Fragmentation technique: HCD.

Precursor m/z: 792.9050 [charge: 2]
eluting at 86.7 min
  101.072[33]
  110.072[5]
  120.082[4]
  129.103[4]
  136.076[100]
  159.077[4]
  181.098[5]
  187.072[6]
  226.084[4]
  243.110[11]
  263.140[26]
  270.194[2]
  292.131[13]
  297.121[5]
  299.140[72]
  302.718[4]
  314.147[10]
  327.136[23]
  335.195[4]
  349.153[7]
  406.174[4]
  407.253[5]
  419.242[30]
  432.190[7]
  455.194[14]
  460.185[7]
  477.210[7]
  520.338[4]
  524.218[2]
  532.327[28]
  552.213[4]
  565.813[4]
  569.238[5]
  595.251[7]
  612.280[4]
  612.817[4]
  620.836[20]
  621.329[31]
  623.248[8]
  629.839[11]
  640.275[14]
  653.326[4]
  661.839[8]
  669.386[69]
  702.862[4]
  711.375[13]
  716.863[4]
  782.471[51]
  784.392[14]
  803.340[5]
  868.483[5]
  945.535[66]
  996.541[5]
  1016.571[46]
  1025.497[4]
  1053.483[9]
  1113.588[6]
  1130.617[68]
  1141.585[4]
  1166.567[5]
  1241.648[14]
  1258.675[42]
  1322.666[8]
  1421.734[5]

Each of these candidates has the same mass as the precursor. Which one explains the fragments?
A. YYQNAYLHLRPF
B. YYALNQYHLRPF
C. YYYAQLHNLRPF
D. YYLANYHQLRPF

Chosen: A (YYQNAYLHLRPF). b and y ions matched: 22 for A, 13 for B, 12 for C and 12 for D.

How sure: 99%
Fragment assignments: 101.072 Imm-Q; 110.072 Imm-H; 120.082 Imm-F; 136.076 Imm-Y; 243.110 int QN; 263.140 y2; 270.194 int LR; 292.131 int YQ; 299.140 a2; 314.147 int QNA; 327.136 b2; 349.153 int NAY; 406.174 int YQN; 407.253 int HLR; 419.242 y3; 455.194 b3; 477.210 int YQNA; 520.338 int LHLR; 532.327 y4; 552.213 b4-NH3; 565.813 y9^2; 569.238 b4; 612.280 a5; 621.329 y10-NH3^2; 623.248 b5-NH3; 629.839 y10^2; 640.275 b5; 653.326 b10-NH3^2; 661.839 b10^2; 669.386 y5; 702.862 y11-NH3^2; 711.375 y11^2; 782.471 y6; 784.392 prec-NH3^2; 803.340 b6; 945.535 y7; 1016.571 y8; 1053.483 b8; 1113.588 y9-NH3; 1130.617 y9; 1166.567 b9; 1241.648 y10-NH3; 1258.675 y10; 1322.666 b10; 1421.734 y11